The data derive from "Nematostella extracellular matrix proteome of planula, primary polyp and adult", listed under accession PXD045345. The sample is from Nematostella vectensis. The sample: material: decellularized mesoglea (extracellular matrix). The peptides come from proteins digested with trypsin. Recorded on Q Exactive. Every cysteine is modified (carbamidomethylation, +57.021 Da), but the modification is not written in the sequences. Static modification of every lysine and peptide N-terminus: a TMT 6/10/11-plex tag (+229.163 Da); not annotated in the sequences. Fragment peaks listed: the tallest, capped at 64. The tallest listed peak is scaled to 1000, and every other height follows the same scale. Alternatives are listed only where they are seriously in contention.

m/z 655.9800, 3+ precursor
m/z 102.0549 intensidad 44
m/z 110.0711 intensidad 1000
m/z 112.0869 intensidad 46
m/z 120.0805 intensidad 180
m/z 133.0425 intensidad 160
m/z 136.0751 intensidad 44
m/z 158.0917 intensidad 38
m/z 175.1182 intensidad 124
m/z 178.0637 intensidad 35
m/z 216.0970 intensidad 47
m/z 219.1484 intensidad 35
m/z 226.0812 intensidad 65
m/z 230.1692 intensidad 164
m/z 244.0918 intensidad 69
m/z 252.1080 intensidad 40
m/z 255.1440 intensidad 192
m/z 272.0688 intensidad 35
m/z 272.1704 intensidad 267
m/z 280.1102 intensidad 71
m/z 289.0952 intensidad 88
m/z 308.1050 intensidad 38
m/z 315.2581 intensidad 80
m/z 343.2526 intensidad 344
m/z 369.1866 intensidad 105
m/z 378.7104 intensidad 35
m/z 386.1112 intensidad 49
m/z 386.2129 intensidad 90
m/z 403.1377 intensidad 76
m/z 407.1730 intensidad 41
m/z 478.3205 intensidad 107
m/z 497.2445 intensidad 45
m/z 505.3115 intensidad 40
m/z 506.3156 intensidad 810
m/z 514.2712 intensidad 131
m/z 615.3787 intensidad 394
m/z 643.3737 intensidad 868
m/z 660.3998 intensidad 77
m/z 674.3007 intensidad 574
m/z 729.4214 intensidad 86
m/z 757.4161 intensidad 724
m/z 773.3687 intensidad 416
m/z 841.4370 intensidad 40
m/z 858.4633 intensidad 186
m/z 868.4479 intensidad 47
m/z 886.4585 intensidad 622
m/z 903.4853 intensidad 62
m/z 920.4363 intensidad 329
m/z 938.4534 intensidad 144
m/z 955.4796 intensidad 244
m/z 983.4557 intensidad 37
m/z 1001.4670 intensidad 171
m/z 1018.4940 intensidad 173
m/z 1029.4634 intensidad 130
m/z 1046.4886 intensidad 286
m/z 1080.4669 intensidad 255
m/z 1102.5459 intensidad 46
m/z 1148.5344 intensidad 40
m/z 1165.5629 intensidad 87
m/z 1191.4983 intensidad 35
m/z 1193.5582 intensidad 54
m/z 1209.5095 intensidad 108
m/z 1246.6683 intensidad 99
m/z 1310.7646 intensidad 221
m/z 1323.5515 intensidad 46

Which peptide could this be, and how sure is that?
LYHNECFVCQNPR
Conf.: secure

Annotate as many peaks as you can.
102.0549 is Imm-E; 110.0711 is Imm-H; 112.0869 is Imm-R-NH3; 120.0805 is Imm-F; 133.0425 is Imm-C(cam); 136.0751 is Imm-Y; 158.0917 is y1-NH3; 175.1182 is y1; 216.0970 is int NE-CO; 226.0812 is int NE-H2O; 230.1692 is whole tag; 244.0918 is int NE; 252.1080 is int HN; 255.1440 is y2-NH3; 272.1704 is y2; 280.1102 is int CF-CO; 289.0952 is int CQ; 308.1050 is int CF; 315.2581 is a1; 343.2526 is b1; 369.1866 is y3-NH3; 386.2129 is y3; 403.1377 is int CQN; 407.1730 is int CFV; 478.3205 is a2; 497.2445 is y4-NH3; 506.3156 is b2; 514.2712 is y4; 615.3787 is a3; 643.3737 is b3; 674.3007 is y5; 729.4214 is a4; 757.4161 is b4; 773.3687 is y6; 858.4633 is a5; 868.4479 is b5-H2O; 886.4585 is b5; 920.4363 is y7; 983.4557 is prec 2+; 1018.4940 is a6; 1029.4634 is b6-NH3; 1046.4886 is b6; 1080.4669 is y8; 1165.5629 is a7; 1191.4983 is y9-H2O; 1193.5582 is b7; 1209.5095 is y9; 1323.5515 is y10

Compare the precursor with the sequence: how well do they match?
The m/z calculates to 655.9802, so the error is -0.3 ppm.

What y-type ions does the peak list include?
y1, y2, y3, y4, y5, y6, y7, y8, y9 and y10.

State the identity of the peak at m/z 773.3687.
The ion y6 gives the peak at m/z 773.3687; it corresponds to the last 6 residues (VCQNPR), charge 1+.

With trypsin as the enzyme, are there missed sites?
No missed sites.